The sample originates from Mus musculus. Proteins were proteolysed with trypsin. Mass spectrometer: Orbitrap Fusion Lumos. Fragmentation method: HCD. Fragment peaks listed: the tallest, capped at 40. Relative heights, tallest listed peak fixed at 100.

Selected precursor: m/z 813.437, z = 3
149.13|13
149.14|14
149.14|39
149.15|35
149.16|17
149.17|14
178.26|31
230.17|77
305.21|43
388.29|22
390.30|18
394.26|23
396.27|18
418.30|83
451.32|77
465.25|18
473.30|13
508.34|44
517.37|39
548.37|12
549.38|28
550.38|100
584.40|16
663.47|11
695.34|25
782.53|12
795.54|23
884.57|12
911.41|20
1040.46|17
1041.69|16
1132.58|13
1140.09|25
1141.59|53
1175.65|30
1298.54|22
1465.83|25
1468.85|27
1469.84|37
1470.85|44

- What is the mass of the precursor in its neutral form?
  By the relation M = (m/z − 1.00728) × 3, M is 2437.289 Da.

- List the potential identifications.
  * [+304.2071]-C[+57.0215]TESEEEEVTK[+304.2071]GK[+304.2071], near certain

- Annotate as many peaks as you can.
  whole tag: 305.21
y1: 451.32
b1: 465.25
y2: 508.34
b3: 695.34
b5: 911.41
b6: 1040.46
y4: 1041.69
b8: 1298.54

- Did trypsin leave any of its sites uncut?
  1, after K11.